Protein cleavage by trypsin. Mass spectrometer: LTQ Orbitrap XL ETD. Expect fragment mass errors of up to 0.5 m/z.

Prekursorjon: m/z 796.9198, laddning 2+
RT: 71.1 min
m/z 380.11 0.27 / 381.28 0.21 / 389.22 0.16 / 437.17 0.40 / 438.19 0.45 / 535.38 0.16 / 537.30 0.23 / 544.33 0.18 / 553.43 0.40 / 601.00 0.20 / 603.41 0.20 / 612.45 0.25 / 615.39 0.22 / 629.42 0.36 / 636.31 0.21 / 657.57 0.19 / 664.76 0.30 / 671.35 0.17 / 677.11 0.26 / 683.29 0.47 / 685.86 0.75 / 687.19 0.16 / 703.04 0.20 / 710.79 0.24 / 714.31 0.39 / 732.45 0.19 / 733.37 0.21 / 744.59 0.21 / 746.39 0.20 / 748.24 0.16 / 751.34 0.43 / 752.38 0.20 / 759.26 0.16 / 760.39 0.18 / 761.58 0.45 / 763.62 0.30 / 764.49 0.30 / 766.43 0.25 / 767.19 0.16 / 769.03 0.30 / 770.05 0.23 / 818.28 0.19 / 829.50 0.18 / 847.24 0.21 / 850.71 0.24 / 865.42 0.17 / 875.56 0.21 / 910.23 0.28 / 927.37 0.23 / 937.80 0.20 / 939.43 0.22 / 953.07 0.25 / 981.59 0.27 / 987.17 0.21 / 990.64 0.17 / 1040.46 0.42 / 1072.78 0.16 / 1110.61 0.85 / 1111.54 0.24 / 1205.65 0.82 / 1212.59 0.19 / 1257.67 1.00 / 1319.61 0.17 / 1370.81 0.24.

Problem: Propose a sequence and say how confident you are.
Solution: AVPLTATQQAEFIGF (0.99)

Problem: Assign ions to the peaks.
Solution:
y_5 612.45
y_6 683.29
y_8 939.43
y_9 1040.46
y_11 1212.59
b_6 553.43
b_10 981.59
b_11 1110.61
b_12 1257.67
b_13 1370.81
b_6-H2O 535.38
b_7-H2O 636.31

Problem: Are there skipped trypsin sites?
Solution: Count: 0.

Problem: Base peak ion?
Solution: That peak, m/z 1257.67, is b_12: the first 12 residues (AVPLTATQQAEF), charge 1+.